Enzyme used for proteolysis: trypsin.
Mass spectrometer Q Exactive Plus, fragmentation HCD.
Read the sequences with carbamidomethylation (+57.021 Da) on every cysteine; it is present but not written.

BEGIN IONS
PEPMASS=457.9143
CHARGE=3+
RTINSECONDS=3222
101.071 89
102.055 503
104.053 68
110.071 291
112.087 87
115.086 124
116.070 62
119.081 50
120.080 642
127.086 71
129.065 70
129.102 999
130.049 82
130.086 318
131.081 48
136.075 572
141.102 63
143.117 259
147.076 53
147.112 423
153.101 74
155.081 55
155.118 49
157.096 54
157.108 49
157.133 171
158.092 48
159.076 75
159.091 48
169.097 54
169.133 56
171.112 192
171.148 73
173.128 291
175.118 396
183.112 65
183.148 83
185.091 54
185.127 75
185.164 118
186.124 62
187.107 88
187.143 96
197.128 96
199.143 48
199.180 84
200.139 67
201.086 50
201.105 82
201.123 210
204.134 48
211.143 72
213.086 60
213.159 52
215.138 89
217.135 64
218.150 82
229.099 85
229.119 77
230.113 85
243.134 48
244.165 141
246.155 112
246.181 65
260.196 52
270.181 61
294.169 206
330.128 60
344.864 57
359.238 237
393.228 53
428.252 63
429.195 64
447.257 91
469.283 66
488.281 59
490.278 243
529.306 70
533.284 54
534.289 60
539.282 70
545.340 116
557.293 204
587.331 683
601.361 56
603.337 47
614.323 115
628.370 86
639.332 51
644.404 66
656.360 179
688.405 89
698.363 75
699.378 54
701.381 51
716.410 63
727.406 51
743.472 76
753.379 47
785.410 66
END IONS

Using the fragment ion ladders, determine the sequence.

The precursor at m/z 457.9143, charge 3+, has a neutral mass of 1370.721 Da.

With water plus a proton (19.018) as the starting point, the y ladder from the C-terminus reads:
y1 175.118: +156.100 = R
y2 246.155: +71.037 = A
y3 359.238: +113.083 = L/I
y4 490.278: +131.040 = M
y5 587.331: +97.053 = P
Spacing between the final y ion and MH+: 784.40 = an unread stretch

The b ladder begins at 1.007 (a proton) and is read from the N-terminus:
b 428.252: +427.245 = an unread stretch
b 557.293: +129.041 = maybe E
b 656.360: +99.067 = V
b 785.410: +129.050 = E

Partial sequence: {427.245}{129.041}VEPMLAR. L stands for leucine or isoleucine, which have the same mass.

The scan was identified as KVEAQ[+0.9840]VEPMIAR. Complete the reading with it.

The gap of 427.245 is KVEA, calculated 427.243.
The gap of 129.041 is Q[+0.9840], calculated 129.043.
The whole peptide comes to 1370.723 Da, against 1370.721 measured.

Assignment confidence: very high, 98%
Identified fragments: [(587.331, "y5+"), (102.055, "imm(E)"), (175.118, "y1+"), (490.278, "y4+"), (359.238, "y3+"), (294.169, "y5++"), (557.293, "b5+"), (656.360, "b6+"), (246.155, "y2+"), (112.087, "imm(R-NH3)"), (698.363, "y6-H2O+"), (211.143, "b2-NH3+"), (539.282, "b5-H2O+"), (104.053, "imm(M)"), (785.410, "b7+"), (429.195, "internal-VEAQ[+0.9840]"), (428.252, "b4+"), (330.128, "internal-EAQ[+0.9840]"), (639.332, "b6-NH3+"), (157.108, "y1-H2O+"), (158.092, "y1-NH3+")]